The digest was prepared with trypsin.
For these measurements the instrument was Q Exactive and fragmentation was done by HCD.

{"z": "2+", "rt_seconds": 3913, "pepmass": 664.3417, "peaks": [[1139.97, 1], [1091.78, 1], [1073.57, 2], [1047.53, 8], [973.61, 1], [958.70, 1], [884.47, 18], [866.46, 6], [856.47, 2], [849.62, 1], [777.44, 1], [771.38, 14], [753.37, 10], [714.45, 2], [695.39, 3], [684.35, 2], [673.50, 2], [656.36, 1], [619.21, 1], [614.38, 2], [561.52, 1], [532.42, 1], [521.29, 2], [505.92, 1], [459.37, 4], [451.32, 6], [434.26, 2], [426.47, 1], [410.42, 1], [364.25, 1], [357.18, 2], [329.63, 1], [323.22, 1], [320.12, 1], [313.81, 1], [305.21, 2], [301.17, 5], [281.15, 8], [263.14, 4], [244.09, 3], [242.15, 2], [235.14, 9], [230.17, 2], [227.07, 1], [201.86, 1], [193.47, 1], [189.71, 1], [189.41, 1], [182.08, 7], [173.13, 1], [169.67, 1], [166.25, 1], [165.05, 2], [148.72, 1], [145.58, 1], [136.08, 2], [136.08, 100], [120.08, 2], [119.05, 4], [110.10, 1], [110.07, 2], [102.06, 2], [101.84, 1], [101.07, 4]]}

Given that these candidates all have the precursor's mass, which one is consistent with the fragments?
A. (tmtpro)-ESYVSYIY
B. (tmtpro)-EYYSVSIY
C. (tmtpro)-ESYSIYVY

C, sequence (tmtpro)-ESYSIYVY.

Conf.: 99%
Fragment ions: 102.06: Imm-E | 136.08: Imm-Y | 182.08: y1 | 263.14: y2-18 | 281.15: y2 | 305.21: whole tag | 434.26: b1 | 521.29: b2 | 656.36: a3 | 684.35: b3 | 753.37: b4-18 | 771.38: b4 | 856.47: a5 | 866.46: b5-18 | 884.47: b5 | 1047.53: b6